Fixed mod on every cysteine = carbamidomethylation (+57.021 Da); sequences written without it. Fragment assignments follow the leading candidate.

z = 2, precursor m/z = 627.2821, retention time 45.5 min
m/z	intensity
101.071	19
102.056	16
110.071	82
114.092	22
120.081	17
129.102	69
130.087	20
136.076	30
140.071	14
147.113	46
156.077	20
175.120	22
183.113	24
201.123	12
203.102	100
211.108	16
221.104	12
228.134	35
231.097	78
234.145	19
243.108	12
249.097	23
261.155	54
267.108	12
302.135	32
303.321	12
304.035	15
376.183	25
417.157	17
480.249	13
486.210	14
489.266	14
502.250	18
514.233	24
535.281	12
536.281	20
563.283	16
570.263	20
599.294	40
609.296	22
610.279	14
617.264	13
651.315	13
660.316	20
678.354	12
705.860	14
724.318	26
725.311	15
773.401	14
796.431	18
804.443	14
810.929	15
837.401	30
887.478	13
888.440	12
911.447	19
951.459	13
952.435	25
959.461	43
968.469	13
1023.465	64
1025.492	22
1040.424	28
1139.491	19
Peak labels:
147.11,y1 +K
234.15,y2 +S
480.25,y4 +M(+15.99)V
609.30,y5 +E
724.32,y6 +D
837.40,y7 +I
952.44,y8 +D
1023.47,y9 +A
231.10,b2 +TE
302.14,b3 +A
417.16,b4 +D
129.10,y1-H2O
130.09,y1-NH3
660.32,y6-CH4SO
773.40,y7-CH4SO
203.10,a2
102.06,E immonium
Plausible peptides:
- TEADIDEM(+15.99)VSK [99%]
Backbone bonds with an ion: 8 of 10; Neutral mass: 1252.550 Da; Order not fixed by the main ion series: T1-E2, M8-V9

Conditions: Protease: trypsin. Which fragmentation method? HCD.